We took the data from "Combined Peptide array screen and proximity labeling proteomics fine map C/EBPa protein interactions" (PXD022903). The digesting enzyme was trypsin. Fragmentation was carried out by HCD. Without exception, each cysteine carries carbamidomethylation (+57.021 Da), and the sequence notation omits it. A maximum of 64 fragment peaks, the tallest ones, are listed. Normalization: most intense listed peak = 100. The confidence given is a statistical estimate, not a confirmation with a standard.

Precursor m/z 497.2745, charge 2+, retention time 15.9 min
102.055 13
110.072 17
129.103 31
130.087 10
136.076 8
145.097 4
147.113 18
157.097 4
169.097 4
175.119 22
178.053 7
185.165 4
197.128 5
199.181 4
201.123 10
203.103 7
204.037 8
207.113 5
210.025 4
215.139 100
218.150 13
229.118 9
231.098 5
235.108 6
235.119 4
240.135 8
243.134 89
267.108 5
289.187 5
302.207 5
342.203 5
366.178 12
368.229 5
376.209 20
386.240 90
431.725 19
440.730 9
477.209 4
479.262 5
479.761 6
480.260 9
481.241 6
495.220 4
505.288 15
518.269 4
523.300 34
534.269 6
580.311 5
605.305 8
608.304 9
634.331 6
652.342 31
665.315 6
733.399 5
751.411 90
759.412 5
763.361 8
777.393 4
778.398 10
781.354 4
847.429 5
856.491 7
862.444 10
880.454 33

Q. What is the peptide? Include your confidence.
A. LEVEHPAAK - high

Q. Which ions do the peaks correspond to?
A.
102.055  immonium E
110.072  immonium H
129.103  y(1)-18
130.087  y(1)-17
147.113  y(1)
169.097  internal-PA
201.123  y(2)-17
215.139  a(2)
218.150  y(2)
229.118  internal-EV
235.119  internal-HP
240.135  internal-PAA
243.134  b(2)
267.108  internal-EH
289.187  y(3)
342.203  b(3)
366.178  internal-VEH
368.229  y(4)-18
376.209  y(7)^2
386.240  y(4)
431.725  y(8)-18^2
440.730  y(8)^2
495.220  internal-EVEH
523.300  y(5)
580.311  a(5)
608.304  b(5)
634.331  y(6)-18
652.342  y(6)
733.399  y(7)-18
751.411  y(7)
847.429  b(8)
862.444  y(8)-18
880.454  y(8)

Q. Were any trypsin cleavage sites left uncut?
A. No, none.

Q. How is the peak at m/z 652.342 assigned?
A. For m/z 652.342, the assignment is y(6): the last 6 residues (EHPAAK), charge 1+.